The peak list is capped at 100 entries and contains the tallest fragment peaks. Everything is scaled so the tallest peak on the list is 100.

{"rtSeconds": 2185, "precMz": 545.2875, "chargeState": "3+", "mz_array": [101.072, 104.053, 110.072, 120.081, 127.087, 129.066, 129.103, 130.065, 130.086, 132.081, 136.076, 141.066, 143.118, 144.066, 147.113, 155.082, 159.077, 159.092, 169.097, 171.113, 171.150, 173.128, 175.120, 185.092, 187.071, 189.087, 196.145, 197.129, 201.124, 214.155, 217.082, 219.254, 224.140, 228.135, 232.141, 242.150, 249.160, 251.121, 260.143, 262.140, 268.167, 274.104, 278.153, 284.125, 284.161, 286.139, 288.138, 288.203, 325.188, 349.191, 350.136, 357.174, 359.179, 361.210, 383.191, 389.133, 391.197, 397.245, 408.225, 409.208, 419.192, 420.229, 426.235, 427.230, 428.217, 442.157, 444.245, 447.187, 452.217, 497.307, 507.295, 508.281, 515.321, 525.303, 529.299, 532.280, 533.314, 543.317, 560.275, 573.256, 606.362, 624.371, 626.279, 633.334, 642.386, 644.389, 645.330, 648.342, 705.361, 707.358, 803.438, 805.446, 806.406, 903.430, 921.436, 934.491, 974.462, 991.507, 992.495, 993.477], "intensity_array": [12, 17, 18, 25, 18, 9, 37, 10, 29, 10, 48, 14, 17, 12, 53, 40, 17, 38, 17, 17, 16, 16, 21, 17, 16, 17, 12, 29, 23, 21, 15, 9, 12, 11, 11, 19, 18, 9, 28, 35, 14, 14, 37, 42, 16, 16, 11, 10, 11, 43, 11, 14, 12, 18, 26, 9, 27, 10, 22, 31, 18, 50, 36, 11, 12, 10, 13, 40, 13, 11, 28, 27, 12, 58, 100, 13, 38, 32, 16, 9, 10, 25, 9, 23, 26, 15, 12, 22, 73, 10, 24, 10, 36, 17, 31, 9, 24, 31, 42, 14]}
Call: QLTTVVADTGDIAAMK
Probability correct: 0.65
Alternatives: QITTVVADTGDIAAMK (prob. 0.30)
I/L variants: identical fragment masses.
Neutral mass: 1632.841 Da
Annotated peaks for the first candidate:
- 705.361: y7
- 525.303: b5-18
- 147.113: y1
- 420.229: y4
- 349.191: y3
- 533.314: y5
- 129.103: y1-18
- 278.153: y2
- 806.406: y8
- 426.235: b4-18
- 543.317: b5
- 921.436: y9
- 130.086: y1-17
- 260.143: y2-18
- 642.386: b6
- 624.371: b6-18
- 974.462: y10-18
- 648.342: y6
- 214.155: a2
- 242.150: b2
- 903.430: y9-18
- 104.053: M immonium
- 286.139: VAD internal
- 357.174: GDIA internal
- 274.104: DTG internal
- 444.245: b4
- 452.217: y9-18^2
- 101.072: a1
- 515.321: a5
- 224.140: b2-18
- 325.188: b3-18
- 389.133: DTGD internal

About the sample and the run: The digest was prepared with trypsin. Spectra were acquired on Q Exactive.